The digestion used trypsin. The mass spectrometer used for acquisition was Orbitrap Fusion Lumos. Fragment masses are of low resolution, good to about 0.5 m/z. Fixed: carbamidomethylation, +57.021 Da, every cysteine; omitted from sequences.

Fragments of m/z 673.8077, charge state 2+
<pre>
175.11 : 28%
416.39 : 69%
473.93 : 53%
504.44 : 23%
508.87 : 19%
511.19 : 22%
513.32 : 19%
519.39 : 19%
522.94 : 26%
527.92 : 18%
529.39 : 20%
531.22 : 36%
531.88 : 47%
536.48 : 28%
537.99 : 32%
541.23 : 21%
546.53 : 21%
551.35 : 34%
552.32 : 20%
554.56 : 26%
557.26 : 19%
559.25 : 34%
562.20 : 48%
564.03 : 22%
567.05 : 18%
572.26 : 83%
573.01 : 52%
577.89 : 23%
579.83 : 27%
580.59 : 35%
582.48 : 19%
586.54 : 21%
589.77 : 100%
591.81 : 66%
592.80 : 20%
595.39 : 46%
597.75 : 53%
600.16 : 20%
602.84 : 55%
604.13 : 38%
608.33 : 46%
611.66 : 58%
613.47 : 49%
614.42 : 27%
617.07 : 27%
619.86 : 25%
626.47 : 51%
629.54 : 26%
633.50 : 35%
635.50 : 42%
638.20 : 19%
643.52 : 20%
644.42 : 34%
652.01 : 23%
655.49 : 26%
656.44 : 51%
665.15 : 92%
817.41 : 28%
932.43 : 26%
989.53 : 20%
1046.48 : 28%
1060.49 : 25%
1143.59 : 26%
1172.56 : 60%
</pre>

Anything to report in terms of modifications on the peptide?
Modifications to report: none.

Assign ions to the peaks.
175.11 [y1] | 604.13 [y4] | 416.39 [y6²⁺] | 473.93 [y7²⁺] | 531.22 [y8²⁺] | 1172.56 [b10] | 665.15 [prec-H2O²⁺]

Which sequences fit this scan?
GLDDDAREYHR (probable)

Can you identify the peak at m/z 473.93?
The peak at m/z 473.93 is y7²⁺: the last 7 residues (DAREYHR), charge 2+.

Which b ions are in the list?
b10.

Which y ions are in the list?
y1, y4, y6, y7 and y8.